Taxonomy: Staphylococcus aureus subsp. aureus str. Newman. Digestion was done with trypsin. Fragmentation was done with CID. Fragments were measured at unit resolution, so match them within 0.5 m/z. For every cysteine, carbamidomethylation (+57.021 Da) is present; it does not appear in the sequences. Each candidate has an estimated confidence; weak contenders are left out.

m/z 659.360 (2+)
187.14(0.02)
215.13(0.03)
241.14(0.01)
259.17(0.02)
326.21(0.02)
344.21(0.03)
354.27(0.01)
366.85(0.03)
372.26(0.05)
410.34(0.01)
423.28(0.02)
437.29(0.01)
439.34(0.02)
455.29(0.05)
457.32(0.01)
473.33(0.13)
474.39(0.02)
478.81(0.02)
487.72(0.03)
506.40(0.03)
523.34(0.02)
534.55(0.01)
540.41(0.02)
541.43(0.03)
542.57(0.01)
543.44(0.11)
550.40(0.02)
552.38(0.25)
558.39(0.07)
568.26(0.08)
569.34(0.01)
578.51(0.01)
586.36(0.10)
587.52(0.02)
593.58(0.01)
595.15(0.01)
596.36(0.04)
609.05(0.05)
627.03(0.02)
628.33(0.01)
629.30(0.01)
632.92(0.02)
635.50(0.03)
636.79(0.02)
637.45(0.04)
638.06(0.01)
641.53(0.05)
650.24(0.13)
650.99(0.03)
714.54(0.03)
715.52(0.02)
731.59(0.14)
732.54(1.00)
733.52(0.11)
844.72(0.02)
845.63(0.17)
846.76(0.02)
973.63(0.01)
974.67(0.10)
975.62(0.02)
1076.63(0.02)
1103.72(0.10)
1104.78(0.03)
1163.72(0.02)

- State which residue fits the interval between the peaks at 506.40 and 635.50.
  For a gap of 129.10, the match is glutamate (E), with residue mass 129.04.

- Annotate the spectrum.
  506.40 (y4), 635.50 (y5), 732.54 (y6), 366.85 (y6^2+), 845.63 (y7), 974.67 (y8), 1103.72 (y9), 552.38 (y9^2+), 609.05 (y10^2+), 215.13 (b2), 344.21 (b3), 473.33 (b4), 586.36 (b5), 1163.72 (b10), 714.54 (y6-H2O), 543.44 (y9-H2O^2+), 326.21 (b3-H2O), 455.29 (b4-H2O), 568.26 (b5-H2O), 187.14 (a2), 558.39 (a5), 650.24 (precursor-H2O^2+), 474.39 (b4 iso1), 569.34 (b5-H2O iso1), 587.52 (b5 iso1), 733.52 (y6 iso1), 846.76 (y7 iso1), 975.62 (y8 iso1), 1104.78 (y9 iso1)

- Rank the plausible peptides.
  {"TLEELPENAR(+10)K(+8)": "99%"}

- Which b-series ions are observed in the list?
  b2, b3, b4, b5 and b10.

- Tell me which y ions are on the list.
  y4, y5, y6, y7, y8, y9 and y10.

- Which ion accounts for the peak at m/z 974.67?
  The signal at m/z 974.67 is annotated y8: the last 8 residues (ELPENARK), charge 1+.

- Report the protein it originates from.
  Adenylosuccinate synthetase (purA, P65884), residues 385 to 395.